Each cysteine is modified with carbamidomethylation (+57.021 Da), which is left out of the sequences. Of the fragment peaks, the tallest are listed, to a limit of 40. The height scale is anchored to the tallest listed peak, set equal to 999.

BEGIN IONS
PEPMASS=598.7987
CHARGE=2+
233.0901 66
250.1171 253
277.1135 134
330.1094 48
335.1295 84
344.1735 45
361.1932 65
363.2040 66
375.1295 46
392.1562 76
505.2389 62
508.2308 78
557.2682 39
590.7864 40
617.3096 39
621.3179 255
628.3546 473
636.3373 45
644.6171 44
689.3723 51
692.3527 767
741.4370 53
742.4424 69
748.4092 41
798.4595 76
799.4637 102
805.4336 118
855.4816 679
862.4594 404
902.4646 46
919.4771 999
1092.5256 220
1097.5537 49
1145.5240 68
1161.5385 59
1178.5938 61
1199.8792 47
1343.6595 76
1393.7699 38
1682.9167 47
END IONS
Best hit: NYGGIALM(+15.99)WR
Confidence: almost certain
Modified residues: oxidation on M8
Molecular formula: C54H81N15O14S
Precursor error: +1.7 ppm
Intensity explained: 76%
Backbone bonds with an ion: 7 of 9
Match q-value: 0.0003
Source protein: 6-phosphogluconate dehydrogenase, decarboxylating (Pgd, Q9DCD0)
Observed mass: 1195.583 Da
Residues whose order the peaks leave open: N1-Y2, W9-R10
Assigned peaks:
- 361.1932: y2+
- 508.2308: y3+
- 621.3179: y4+
- 692.3527: y5+
- 805.4336: y6+
- 862.4594: y7+
- 919.4771: y8+
- 335.1295: b3+
- 392.1562: b4+
- 505.2389: b5+
- 344.1735: y2-NH3+
- 628.3546: y5-CH4SO+
- 741.4370: y6-CH4SO+
- 798.4595: y7-CH4SO+
- 855.4816: y8-CH4SO+
- 902.4646: y8-NH3+
- 375.1295: b4-NH3+
- 250.1171: a2+

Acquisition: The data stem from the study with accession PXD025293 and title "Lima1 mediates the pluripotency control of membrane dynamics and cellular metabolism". The sample under study is from Mus musculus. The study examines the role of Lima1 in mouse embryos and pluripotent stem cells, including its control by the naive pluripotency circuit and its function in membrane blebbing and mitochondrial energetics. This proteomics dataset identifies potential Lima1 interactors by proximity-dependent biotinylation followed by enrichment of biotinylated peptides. Conditions of this sample: treatment: proximity-dependent biotinylation of Lima1 interactors; extract: anti-biotin antibody enrichment of biotinylated peptides. Digested with trypsin. Spectra from timsTOF Pro. Peaks come from MaxQuant's processed lists, in which most multiply charged fragments are given as 1+.